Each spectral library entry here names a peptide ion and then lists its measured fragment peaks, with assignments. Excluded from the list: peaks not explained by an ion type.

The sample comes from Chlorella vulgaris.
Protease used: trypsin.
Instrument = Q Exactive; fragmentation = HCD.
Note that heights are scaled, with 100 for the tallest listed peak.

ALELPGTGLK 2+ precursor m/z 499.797
102.055 17 imm. E
127.087 4 internal PG-CO
129.102 22 y1-H2O
130.086 9 y1-NH3
143.118 7 internal GL-CO
147.113 16 y1
155.081 8 internal PG
157.133 100 a2
171.113 4 internal GL
183.149 7 internal LP-CO
185.128 67 b2
211.144 4 internal LP
215.139 15 internal LE-CO
243.133 12 internal LE
256.128 6 internal PGT
260.197 5 y2
286.673 8 y6^2+
313.150 7 internal PGTG
314.171 22 b3
317.218 8 y3
418.265 5 y4
426.235 12 internal PGTGL
475.287 7 y5
554.329 11 y6-H2O
572.340 90 y6
685.424 21 y7
796.458 8 y8-H2O
814.467 27 y8
Estimated confidence: 99%

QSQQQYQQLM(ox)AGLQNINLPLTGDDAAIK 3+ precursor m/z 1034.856
101.071 26 a1
129.066 6 internal AG
129.102 41 y1-H2O
130.087 6 y1-NH3
136.076 17 imm. Y
147.113 18 y1
183.149 15 internal LP-CO
200.140 6 internal NI-CO
211.145 11 internal LP
216.099 11 b2
228.134 12 internal NI
243.108 10 internal QN
257.125 17 internal QQ
260.197 28 y2
261.127 5 internal LM(ox)
327.129 5 b3-NH3
332.164 13 internal LM(ox)A
344.157 6 b3
389.184 10 internal QLM(ox)
402.270 13 y4
455.189 12 b4-NH3
472.215 10 b4
582.261 11 b5-H2O
583.245 18 b5-NH3
599.267 6 internal PLTGDD
689.341 15 y7
746.309 12 b6-NH3
790.402 19 y8
891.396 11 b7
1000.530 100 y10
1019.462 6 b8
1113.604 18 y11
1115.522 12 b9-NH3
1132.535 10 b9
1227.669 32 y12
1279.571 20 b10
Estimated confidence: 99%

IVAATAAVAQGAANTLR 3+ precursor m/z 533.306
101.071 55 imm. Q
158.093 17 y1-NH3
175.119 56 y1
185.165 83 a2
213.160 42 b2
271.179 18 y2-NH3
503.291 17 y4
574.331 35 y5
598.361 19 b7
645.371 22 y6
702.389 100 y7
813.427 19 y8-NH3
830.451 40 y8
901.485 41 y9
Estimated confidence: 99%

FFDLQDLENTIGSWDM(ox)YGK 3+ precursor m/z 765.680
101.071 4 imm. Q
102.055 7 imm. E
120.081 100 imm. F
129.102 6 y1-H2O
136.075 3 imm. Y
147.113 4 y1
159.092 14 imm. W
198.087 9 internal NT-H2O
201.123 13 internal DL-CO
204.134 12 y2
216.098 7 internal NT
229.118 9 internal DL
242.149 4 internal LQ
244.092 11 internal QD
263.069 3 internal DM(ox)
263.102 4 internal FD
267.149 43 a2
295.144 15 b2
340.150 4 internal DLE-H2O
357.176 13 internal DLQ
358.158 4 internal DLE
367.198 15 y3
376.187 4 internal FDL
410.171 34 b3
450.236 7 y4-CH4SO
472.202 10 internal DLQD
486.220 3 internal QDLE
495.259 4 a4
504.245 4 internal FDLQ
514.232 11 y4
523.255 6 b4
565.265 8 y5-CH4SO
629.258 15 y5
651.312 6 b5
749.313 4 b6-NH3
815.335 9 y6
838.371 5 y7-CH4SO
879.420 6 b7
895.393 34 y8-CH4SO
902.365 8 y7
941.381 5 y8-H2O
959.391 56 y8
1008.471 11 b8
1072.474 8 y9
1205.547 5 b10-H2O
1206.542 6 b10-NH3
1223.564 6 b10
Estimated confidence: 99%

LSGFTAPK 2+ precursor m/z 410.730
120.081 49 imm. F
129.102 73 y1-H2O
130.086 33 y1-NH3
147.113 52 y1
173.128 34 a2
183.113 10 b2-H2O
201.123 27 b2
226.155 17 y2-H2O
244.165 100 y2
288.134 12 internal GFT-H2O
306.145 7 internal GFT
315.202 16 y3
405.212 8 b4
416.251 12 y4
620.340 32 y6
707.371 68 y7
Estimated confidence: 99%